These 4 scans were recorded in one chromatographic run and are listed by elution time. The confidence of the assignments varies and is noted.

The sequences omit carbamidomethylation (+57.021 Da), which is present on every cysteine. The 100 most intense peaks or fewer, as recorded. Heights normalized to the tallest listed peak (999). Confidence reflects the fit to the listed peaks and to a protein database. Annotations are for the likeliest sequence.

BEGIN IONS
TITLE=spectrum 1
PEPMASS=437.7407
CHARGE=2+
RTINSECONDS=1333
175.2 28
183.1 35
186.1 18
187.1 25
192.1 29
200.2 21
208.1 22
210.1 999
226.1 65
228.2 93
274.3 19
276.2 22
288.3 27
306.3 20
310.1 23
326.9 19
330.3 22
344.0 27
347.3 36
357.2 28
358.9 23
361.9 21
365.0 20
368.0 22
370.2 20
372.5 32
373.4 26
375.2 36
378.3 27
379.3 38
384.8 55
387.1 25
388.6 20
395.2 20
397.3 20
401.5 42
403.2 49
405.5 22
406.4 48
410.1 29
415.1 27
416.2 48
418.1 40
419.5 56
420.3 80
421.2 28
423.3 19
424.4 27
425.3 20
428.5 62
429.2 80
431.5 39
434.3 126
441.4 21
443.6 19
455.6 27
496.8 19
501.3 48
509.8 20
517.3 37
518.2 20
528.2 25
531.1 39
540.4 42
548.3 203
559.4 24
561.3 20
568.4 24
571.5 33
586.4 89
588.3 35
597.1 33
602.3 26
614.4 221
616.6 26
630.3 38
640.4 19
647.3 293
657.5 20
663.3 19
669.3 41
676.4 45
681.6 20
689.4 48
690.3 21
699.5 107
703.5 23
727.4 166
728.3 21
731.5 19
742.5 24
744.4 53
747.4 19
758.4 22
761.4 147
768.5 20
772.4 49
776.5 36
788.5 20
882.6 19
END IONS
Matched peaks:
m/z 175.2: y1
m/z 276.2: y2
m/z 347.3: y3
m/z 434.3: y4
m/z 548.3: y5
m/z 647.3: y6
m/z 761.4: y7
m/z 228.2: b2
m/z 630.3: y6-17
m/z 744.4: y7-17
m/z 210.1: b2-18
m/z 310.1: b3-17
m/z 200.2: a2
Plausible peptides:
1. LNVNSATR (prob. 95%)
Modified residues: none
Molecular formula: C35H63N13O13

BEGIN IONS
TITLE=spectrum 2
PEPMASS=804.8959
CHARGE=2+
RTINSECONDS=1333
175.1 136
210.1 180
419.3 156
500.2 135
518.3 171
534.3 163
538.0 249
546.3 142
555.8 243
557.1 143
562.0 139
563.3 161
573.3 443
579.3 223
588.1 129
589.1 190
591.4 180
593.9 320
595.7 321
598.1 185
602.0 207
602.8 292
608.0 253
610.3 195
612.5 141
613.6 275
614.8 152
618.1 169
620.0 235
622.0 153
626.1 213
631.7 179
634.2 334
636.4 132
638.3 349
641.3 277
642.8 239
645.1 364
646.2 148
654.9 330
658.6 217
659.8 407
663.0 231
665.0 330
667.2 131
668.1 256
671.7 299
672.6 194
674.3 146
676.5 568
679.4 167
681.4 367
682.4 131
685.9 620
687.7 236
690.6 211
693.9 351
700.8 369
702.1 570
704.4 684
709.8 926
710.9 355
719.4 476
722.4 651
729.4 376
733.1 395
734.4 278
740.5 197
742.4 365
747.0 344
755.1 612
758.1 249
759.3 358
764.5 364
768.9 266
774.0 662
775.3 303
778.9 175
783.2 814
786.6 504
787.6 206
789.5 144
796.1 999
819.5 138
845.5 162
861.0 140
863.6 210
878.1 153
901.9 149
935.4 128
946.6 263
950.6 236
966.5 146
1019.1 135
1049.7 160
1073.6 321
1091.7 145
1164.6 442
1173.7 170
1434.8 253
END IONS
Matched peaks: no assignments
Plausible peptides: no confident match

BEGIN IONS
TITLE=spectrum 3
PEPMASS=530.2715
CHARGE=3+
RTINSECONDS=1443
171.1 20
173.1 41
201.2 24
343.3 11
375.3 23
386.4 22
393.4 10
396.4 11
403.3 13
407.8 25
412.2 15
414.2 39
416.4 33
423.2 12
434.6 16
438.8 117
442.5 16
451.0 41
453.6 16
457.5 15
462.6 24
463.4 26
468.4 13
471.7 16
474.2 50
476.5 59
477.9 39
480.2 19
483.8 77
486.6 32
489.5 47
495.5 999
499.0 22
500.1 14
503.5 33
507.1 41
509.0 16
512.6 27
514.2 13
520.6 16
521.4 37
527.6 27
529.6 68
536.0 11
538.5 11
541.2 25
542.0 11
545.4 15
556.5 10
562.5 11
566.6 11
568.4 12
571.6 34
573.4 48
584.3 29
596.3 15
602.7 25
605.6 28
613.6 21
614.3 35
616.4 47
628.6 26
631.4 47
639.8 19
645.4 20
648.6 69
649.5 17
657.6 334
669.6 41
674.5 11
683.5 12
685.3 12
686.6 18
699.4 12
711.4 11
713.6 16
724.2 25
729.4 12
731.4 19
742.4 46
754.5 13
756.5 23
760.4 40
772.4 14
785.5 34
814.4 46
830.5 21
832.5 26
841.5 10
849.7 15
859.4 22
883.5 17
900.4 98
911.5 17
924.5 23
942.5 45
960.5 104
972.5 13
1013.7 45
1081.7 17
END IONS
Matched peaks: no assignments
Plausible peptides: no confident match

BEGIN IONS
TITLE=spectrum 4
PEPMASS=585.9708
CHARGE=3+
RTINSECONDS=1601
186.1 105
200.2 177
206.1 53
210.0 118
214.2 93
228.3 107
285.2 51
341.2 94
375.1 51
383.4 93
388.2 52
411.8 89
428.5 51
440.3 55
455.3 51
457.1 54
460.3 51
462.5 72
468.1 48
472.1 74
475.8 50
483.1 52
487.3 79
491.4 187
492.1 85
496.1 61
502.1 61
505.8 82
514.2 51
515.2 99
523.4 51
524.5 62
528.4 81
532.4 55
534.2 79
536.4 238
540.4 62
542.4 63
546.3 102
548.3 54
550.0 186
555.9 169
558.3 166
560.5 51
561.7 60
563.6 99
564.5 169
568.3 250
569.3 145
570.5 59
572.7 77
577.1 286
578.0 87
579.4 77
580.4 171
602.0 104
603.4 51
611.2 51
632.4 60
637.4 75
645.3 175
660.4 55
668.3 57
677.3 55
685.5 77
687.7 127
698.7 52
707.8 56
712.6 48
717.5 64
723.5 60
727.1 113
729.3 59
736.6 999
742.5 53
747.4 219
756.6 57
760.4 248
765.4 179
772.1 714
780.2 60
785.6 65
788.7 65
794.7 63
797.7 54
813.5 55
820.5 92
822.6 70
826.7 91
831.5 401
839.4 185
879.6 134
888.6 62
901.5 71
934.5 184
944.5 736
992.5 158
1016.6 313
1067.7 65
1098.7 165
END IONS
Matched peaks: no assignments
Plausible peptides: no peptide assigned

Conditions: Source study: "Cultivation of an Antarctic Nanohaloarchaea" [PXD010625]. Conditions of this sample: run type: fraction series; organism: Candidatus Nanohaloarchaeum antarcticus with Halorubrum lacusprofundi (enrichment co-culture); material: cells (whole cell protein extract); extract: SDS-PAGE gel slice, in-gel trypsin digest; fraction: gel slice 175-315 kDa. The peptides result from digestion with trypsin. Tandem mass spectra were obtained on Orbitrap Fusion Lumos. Low-resolution MS/MS; allow 0.5 m/z on fragment masses.